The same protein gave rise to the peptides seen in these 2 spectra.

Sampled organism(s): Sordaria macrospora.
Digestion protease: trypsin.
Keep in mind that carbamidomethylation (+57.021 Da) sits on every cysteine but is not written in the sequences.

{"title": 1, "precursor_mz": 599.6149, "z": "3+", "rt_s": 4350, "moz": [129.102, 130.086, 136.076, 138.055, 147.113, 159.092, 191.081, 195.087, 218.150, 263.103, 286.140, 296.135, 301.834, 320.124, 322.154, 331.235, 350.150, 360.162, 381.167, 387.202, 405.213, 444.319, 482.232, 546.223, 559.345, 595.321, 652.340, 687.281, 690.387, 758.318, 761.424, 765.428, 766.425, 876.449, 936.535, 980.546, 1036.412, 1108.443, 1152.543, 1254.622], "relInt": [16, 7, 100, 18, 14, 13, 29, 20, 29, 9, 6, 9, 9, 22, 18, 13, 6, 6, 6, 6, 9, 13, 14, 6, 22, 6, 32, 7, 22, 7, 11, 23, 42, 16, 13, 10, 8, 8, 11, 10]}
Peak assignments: immonium Y (136.076), y2 (218.150), y6 (690.387), y5 (559.345), int(GH) (195.087), a2 (322.154), y1-18 (129.102), y8 (876.449), y1 (147.113), immonium W (159.092), y3 (331.235), y4 (444.319), y7 (761.424), int(GHT) (296.135), b8 (1036.412), y1-17 (130.086), b2 (350.150), int(WGH) (381.167)
Interpretation: YWGHTFEDAMDLIAK [99%]

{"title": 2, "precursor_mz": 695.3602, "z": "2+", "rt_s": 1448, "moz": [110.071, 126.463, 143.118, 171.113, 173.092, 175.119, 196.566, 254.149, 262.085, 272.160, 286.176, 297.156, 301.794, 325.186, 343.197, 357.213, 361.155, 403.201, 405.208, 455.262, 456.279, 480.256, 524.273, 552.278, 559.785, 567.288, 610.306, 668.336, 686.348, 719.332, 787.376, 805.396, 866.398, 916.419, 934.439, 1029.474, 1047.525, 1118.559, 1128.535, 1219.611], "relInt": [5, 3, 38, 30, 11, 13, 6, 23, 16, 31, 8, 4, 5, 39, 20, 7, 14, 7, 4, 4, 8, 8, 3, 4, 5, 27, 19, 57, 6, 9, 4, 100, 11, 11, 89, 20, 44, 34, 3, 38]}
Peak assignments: y7 (805.396), y8 (934.439), y6 (668.336), y9 (1047.525), b4-18 (325.186), a2 (143.118), y11 (1219.611), y10 (1118.559), b3 (272.160), b2 (171.113), y5 (567.288), b3-18 (254.149), b4 (343.197), y11^2+ (610.306), y1 (175.119), y8-18 (916.419), int(TA) (173.092), b5 (456.279), int(TAL) (286.176), y4 (480.256), y7^2+ (403.201), parent-18^2+ (686.348), immonium H (110.071), y10^2+ (559.785)
Interpretation: AVTALEHTSSFAR [99%]

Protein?
Citrate synthase (SMACR_02401, A0A8S8ZFM5).

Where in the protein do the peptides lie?
AVTALEHTSSFAR (176-188), YWGHTFEDAMDLIAK (199-213).

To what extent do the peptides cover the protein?
Residues covered: 28; residues in the protein: 469; coverage: 6%.